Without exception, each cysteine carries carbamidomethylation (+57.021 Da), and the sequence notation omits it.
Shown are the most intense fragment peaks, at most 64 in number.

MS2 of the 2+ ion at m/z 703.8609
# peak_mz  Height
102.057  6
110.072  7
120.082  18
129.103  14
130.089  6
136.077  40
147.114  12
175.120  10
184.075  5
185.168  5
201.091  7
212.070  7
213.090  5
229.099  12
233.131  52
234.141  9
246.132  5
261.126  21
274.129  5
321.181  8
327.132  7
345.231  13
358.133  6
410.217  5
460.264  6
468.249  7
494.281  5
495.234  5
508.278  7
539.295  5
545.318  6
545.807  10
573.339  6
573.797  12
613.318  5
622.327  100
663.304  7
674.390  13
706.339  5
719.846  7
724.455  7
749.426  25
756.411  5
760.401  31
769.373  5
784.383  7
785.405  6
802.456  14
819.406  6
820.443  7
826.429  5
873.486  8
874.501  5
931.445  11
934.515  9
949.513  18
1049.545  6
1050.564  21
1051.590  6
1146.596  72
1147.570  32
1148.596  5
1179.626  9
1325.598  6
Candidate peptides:
1. YPPDNAPLAFSSK (confidence 0.99)
Chemical formula: C65H95N15O20
Calculated monoisotopic mass: 1405.6878 Da
Share of listed intensity explained: 53%
Bond coverage: 9 of 12
Fragment annotation: 120.082 is F immonium | 129.103 is y1-H2O | 130.089 is y1-NH3 | 136.077 is Y immonium | 147.114 is y1 | 213.090 is int PD | 233.131 is a2 | 261.126 is b2 | 321.181 is y3 | 327.132 is int PDN | 468.249 is y4 | 539.295 is y5 | 573.797 is y11++ | 613.318 is y12-H2O++ | 622.327 is y12++ | 749.426 is y7 | 802.456 is y8-H2O | 934.515 is y9 | 1049.545 is y10 | 1146.596 is y11

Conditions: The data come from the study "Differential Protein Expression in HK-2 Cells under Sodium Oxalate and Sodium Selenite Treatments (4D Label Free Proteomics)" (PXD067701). The sample was taken from Homo sapiens. Digestion was done with trypsin. Fragment spectra were generated by HCD and measured on Q Exactive.